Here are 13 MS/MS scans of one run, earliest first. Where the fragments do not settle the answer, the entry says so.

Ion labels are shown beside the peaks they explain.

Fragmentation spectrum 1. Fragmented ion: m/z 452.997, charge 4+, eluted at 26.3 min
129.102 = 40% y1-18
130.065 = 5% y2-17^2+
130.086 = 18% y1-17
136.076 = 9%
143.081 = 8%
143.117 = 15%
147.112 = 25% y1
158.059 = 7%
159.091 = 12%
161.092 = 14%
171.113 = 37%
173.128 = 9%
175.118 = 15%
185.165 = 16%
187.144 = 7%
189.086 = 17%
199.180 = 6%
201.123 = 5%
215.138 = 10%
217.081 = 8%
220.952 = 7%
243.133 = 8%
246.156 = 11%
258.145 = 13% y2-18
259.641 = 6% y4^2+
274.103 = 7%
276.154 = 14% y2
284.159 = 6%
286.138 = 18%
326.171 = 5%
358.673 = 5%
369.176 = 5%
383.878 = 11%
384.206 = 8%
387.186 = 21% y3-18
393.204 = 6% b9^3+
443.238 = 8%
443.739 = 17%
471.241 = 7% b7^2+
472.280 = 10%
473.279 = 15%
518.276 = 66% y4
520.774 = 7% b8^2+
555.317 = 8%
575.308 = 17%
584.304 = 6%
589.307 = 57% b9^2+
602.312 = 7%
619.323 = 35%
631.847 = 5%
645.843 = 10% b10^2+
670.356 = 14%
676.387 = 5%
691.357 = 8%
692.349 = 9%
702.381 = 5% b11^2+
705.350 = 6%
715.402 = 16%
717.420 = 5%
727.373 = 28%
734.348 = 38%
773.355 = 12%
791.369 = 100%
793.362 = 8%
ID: LQEREREVHILEEK picked at isotope +1 - very high, 99%
Formula: C77H130N24O26
Explained intensity: 31%
Bond coverage: 7 of 13
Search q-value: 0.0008
Source protein: Golgin subfamily A member 4 (GOLGA4, Q13439)

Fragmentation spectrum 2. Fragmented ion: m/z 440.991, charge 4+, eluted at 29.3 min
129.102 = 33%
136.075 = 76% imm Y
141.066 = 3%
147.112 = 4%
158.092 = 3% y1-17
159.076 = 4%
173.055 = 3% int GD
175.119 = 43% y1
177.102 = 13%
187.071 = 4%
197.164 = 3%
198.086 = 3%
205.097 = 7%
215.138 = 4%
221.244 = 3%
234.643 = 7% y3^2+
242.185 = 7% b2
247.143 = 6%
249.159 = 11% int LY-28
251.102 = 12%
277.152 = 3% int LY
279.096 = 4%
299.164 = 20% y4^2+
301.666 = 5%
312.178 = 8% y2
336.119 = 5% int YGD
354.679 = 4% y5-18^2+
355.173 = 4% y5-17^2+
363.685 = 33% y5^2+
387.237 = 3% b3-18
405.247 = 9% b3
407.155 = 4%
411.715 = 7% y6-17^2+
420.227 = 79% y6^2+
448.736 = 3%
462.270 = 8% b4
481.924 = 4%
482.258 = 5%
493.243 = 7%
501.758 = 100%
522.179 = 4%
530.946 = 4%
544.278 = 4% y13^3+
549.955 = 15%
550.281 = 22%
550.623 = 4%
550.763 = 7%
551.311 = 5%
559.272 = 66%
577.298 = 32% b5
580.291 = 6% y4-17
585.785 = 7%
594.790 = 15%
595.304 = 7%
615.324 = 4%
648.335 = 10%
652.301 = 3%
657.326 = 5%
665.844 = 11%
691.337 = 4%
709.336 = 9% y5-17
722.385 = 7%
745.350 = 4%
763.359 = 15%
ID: KLYGDVPFIEERHR picked at isotope +2 - high, 90%
Formula: C80H123N23O22
Explained intensity: 46%
Bond coverage: 11 of 13
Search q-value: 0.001
Source protein: CTP synthase 2 (CTPS2, Q9NRF8)

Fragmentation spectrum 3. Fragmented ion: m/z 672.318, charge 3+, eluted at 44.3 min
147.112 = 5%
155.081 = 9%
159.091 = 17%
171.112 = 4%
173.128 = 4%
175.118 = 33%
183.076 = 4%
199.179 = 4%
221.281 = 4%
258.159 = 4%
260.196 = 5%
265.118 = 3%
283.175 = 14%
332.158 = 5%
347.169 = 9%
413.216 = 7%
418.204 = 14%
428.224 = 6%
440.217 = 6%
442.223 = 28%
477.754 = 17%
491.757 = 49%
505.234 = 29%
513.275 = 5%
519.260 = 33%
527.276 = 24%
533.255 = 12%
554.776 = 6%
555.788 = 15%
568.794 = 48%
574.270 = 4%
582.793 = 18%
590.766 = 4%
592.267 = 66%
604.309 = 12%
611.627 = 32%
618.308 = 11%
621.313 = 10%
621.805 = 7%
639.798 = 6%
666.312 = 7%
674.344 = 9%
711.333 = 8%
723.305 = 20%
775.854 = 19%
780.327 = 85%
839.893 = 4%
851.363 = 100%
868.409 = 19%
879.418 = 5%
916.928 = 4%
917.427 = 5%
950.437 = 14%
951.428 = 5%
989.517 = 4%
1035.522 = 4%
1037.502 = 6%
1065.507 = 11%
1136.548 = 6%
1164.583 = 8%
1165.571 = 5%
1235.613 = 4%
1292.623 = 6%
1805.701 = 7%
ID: unidentified

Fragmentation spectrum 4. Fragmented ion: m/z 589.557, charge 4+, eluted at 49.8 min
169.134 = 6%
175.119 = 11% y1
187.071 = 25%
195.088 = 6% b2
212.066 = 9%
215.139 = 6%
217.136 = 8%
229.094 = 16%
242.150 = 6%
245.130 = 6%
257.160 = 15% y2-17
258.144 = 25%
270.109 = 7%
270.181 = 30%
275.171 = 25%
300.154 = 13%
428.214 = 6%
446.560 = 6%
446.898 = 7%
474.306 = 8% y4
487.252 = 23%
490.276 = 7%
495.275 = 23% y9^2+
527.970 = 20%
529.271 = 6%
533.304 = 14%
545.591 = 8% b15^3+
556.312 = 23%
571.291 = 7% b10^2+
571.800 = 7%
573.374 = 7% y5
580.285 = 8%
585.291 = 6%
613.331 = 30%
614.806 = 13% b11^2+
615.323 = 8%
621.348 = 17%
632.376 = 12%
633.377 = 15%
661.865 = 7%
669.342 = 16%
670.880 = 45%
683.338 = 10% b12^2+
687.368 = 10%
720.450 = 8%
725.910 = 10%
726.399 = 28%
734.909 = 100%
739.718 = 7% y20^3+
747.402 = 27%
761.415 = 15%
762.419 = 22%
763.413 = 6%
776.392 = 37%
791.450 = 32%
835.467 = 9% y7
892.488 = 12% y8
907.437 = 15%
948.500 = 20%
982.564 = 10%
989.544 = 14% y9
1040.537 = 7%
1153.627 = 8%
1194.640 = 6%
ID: HGSFLVRESQSHPGDFVLSVR picked at isotope +1 - very high, 99%
Formula: C104H160N32O31
Explained intensity: 15%
Bond coverage: 11 of 20
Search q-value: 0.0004
Source protein: Tyrosine-protein phosphatase non-receptor type 11 (PTPN11, Q06124)

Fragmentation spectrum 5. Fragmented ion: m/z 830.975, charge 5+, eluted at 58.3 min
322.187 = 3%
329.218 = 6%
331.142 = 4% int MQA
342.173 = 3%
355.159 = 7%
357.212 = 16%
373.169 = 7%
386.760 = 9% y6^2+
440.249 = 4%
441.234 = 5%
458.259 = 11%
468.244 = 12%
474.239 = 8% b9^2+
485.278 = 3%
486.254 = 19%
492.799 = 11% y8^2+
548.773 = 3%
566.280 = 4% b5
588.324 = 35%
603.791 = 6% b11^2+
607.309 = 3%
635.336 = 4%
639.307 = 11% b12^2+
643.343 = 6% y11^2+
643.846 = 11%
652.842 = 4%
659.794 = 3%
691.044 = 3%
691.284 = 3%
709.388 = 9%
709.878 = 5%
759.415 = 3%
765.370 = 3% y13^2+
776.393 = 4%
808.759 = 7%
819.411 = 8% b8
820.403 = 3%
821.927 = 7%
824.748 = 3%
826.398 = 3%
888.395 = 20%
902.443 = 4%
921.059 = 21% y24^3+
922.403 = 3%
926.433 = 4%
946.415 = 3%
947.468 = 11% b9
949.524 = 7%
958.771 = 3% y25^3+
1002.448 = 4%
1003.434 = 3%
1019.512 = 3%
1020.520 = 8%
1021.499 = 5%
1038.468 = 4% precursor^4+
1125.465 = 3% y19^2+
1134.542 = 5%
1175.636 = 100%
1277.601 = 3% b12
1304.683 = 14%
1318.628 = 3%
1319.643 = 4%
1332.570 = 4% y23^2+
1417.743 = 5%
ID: M[Oxidation]LPHAPGVQMQAIPEDAVHEDS[Phospho]GDEDGEDPDKRISIR - moderate, 75%

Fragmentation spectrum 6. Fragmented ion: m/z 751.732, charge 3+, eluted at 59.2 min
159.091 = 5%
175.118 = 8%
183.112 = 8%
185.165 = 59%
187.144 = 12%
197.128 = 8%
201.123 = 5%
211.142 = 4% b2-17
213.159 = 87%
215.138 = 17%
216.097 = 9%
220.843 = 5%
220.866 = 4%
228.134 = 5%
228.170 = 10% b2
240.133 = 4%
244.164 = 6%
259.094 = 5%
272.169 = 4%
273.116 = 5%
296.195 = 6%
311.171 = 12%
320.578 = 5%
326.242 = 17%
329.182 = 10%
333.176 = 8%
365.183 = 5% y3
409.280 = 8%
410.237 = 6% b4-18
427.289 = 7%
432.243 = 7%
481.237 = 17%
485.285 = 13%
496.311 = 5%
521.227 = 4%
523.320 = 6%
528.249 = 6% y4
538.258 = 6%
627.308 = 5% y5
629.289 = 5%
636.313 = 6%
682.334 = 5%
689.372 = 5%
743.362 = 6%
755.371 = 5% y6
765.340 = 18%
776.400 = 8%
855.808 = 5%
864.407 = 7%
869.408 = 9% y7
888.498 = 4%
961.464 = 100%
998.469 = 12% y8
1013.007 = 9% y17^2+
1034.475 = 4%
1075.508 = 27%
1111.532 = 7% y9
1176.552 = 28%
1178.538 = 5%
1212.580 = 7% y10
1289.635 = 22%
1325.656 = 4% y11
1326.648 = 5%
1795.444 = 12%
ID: VKEAEEKILTLENQVYSMK picked at isotope +1 - high, 90%
Formula: C99H166N24O33S
Explained intensity: 12%
Bond coverage: 10 of 18
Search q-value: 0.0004
Source protein: Golgin subfamily A member 4 (GOLGA4, Q13439)

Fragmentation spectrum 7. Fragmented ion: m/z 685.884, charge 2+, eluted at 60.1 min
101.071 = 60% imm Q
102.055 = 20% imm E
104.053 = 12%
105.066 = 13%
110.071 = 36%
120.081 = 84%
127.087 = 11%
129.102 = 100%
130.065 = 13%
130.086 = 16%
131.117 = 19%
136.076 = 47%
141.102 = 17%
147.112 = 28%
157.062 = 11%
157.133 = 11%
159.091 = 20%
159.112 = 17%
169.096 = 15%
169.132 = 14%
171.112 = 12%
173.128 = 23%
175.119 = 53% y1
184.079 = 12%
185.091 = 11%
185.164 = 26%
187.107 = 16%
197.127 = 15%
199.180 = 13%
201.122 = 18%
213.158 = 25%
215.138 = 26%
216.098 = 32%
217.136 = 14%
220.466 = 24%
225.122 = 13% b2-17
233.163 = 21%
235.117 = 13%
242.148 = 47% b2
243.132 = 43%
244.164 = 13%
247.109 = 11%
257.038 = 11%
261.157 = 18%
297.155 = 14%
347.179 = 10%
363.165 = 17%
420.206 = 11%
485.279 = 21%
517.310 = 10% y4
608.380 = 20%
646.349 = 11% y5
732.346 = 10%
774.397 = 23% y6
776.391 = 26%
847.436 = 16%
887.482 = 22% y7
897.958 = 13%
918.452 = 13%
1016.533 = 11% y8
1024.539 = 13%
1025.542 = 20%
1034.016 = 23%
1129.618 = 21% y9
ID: IQLQ[Deamidated]IQETLQR - very high, 99%
Formula: C59H103N17O20
Explained intensity: 21%
Bond coverage: 7 of 10
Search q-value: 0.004
Source protein: Nuclear pore complex protein Nup155 (NUP155, O75694)

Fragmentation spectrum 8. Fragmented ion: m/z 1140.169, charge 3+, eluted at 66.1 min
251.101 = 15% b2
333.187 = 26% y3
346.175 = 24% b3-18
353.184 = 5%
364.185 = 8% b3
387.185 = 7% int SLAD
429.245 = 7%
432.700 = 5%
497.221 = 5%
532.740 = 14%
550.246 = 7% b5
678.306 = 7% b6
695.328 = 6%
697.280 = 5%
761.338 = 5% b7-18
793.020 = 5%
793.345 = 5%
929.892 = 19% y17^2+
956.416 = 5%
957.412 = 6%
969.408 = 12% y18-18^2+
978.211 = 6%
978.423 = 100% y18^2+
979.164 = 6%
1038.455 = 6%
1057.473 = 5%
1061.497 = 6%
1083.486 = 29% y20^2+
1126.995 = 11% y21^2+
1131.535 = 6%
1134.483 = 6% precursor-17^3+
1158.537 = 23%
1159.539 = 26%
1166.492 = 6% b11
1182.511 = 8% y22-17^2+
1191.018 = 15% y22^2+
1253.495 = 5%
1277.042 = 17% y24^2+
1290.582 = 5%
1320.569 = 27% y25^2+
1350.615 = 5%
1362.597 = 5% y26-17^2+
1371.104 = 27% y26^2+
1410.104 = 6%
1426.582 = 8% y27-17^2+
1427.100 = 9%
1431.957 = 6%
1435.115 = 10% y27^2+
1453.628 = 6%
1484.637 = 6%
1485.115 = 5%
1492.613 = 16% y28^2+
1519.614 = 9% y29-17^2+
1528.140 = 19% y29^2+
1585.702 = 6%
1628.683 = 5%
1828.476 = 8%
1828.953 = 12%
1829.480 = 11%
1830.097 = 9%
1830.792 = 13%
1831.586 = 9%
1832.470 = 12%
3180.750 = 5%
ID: YSLADQTSGDQSPLPPCTPTPPCAEM[Oxidation]RED[Dehydrated]SAR - very low, 5% or YSLADQTSGDQSPLPPCTPTPPCAE[Dehydrated]M[Oxidation]REDSAR - very low, 5% or YSLADQTSGDQSPLPPCTPTPPCAEM[Oxidation]RE[Dehydrated]DSAR - very low, 5% or YSLADQTSGDQSPLPPCT[Dehydrated]PTPPCAEM[Oxidation]REDSAR - very low, 5%
Too few site-determining ions to place the modification firmly.

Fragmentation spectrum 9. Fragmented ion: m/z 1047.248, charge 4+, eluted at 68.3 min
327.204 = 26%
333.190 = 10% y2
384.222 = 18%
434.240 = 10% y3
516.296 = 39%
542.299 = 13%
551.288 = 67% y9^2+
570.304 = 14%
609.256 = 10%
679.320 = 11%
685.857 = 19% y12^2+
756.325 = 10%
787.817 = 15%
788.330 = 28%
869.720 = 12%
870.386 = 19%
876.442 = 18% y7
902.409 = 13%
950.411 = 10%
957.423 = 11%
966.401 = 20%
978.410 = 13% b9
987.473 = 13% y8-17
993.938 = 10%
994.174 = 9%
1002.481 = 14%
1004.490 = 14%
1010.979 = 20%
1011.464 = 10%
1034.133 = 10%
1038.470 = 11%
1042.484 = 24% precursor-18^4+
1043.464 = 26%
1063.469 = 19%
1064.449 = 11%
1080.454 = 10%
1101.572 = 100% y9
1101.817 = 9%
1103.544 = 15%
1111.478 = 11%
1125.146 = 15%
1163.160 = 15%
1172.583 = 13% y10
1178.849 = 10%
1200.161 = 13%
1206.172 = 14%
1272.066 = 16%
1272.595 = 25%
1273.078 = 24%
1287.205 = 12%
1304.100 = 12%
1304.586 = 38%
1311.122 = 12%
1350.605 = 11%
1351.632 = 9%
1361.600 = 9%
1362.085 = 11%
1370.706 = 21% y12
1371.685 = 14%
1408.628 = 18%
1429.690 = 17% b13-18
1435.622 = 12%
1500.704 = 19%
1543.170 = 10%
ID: YGTELNQGDLKMPTFESEETKDTEAPTAPQNSQLTWK picked at isotope +1 - low, 50% or YGTELN[Deamidated]QGDLKMPTFESEETKDTEAPTAPQNSQLTWK - very low, 5%
The 1 Da shift has two readings: isotope or deamidation.

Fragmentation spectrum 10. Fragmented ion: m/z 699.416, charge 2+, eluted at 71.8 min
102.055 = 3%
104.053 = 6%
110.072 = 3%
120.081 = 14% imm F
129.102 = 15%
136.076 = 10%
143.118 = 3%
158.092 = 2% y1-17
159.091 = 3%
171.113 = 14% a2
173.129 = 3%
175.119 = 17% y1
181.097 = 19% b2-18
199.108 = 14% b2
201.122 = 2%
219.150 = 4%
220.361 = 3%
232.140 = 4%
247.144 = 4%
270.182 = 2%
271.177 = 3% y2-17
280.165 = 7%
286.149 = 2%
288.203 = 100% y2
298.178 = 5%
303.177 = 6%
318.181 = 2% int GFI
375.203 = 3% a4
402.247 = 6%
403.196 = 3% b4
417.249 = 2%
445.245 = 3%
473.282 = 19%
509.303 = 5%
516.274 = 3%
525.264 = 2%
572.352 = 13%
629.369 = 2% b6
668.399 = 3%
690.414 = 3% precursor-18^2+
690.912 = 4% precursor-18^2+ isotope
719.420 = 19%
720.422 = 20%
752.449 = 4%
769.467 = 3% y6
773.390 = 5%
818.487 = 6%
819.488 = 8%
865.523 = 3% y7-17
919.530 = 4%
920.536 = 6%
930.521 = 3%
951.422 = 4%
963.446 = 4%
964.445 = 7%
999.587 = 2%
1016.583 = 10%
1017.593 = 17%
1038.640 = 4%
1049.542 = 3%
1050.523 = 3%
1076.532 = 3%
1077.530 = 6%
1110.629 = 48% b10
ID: PTGFILPIRDIR - very high, 99%
Formula: C65H108N18O16
Explained intensity: 48%
Bond coverage: 5 of 11
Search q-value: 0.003
Source protein: C-1-tetrahydrofolate synthase, cytoplasmic (MTHFD1, P11586)

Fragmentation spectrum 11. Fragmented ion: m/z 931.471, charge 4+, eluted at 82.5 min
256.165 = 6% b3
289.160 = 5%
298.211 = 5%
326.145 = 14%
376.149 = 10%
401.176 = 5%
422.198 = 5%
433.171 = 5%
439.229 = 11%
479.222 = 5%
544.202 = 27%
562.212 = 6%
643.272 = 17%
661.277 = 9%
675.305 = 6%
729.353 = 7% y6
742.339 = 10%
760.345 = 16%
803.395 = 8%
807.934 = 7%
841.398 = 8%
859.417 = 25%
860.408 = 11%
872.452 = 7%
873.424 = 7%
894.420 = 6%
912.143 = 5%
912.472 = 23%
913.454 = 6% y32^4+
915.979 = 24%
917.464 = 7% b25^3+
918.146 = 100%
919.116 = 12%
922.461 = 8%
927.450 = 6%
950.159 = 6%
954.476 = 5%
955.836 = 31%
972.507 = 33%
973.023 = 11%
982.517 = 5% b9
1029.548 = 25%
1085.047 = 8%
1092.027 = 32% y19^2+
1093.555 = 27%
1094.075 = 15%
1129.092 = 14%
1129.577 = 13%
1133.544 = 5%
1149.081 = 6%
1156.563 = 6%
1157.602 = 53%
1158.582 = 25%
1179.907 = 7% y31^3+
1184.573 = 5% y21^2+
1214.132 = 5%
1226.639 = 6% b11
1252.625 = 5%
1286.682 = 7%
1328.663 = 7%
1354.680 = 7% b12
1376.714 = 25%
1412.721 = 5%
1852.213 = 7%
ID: ALAAEEIRQMLQGKPLADTMRPDTLQDYFGQSK picked at isotope +1 - low, 55%

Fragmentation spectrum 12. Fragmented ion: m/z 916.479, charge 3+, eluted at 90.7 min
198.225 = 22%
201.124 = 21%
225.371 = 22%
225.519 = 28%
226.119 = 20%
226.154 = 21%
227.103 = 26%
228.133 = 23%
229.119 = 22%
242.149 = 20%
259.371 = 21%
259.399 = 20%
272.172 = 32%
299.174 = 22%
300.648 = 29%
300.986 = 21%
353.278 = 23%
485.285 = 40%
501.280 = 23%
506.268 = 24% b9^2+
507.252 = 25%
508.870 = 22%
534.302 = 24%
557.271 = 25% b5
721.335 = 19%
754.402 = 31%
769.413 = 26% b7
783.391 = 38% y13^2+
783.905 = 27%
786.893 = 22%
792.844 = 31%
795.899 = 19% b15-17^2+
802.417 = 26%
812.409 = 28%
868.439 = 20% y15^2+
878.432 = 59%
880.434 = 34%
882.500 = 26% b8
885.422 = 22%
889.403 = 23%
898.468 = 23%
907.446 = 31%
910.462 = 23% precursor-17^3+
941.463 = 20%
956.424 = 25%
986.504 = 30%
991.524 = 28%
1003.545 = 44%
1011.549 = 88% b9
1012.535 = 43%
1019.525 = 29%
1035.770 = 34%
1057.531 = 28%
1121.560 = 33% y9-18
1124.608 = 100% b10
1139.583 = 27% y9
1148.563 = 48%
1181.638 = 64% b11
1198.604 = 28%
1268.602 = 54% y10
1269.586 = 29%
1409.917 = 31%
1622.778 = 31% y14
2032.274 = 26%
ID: LGRDDVLLELGPSIEEDCQKYILK picked at isotope +1 - moderate, 75%

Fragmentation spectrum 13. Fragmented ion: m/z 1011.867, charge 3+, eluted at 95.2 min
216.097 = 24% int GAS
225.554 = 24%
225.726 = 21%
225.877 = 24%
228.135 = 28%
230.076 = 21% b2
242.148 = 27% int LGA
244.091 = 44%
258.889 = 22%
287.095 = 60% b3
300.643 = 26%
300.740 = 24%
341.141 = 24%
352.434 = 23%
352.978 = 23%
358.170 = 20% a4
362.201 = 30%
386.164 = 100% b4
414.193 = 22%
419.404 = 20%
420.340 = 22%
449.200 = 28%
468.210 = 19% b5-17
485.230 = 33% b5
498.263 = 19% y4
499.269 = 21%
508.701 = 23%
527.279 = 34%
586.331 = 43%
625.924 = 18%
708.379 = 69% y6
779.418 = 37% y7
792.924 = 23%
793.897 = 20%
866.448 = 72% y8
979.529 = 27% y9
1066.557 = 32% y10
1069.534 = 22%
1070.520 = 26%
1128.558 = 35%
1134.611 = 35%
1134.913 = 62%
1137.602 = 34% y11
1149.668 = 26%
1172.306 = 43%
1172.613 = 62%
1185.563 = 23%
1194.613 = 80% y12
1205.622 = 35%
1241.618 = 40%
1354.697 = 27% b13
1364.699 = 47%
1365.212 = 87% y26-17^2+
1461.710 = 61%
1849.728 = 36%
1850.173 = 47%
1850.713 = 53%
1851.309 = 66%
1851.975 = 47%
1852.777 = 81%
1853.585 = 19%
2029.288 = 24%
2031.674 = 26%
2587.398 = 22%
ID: DNGVVPVVKELM[Oxidation]GEEILGASLSAPLTSYK picked at isotope +1 - high, 85%
Formula: C134H222N32O45S
Explained intensity: 34%
Bond coverage: 13 of 28
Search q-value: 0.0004
Source protein: Leucine--tRNA ligase, cytoplasmic (LARS1, Q9P2J5)

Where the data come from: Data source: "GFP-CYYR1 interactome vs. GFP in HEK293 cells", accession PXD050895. Derived from Homo sapiens. The sample: strain: HEK293; material: cell lysate; extract: GFP-Trap affinity pull-down. Digested with trypsin. Run on Q Exactive HF-X, fragmented with HCD.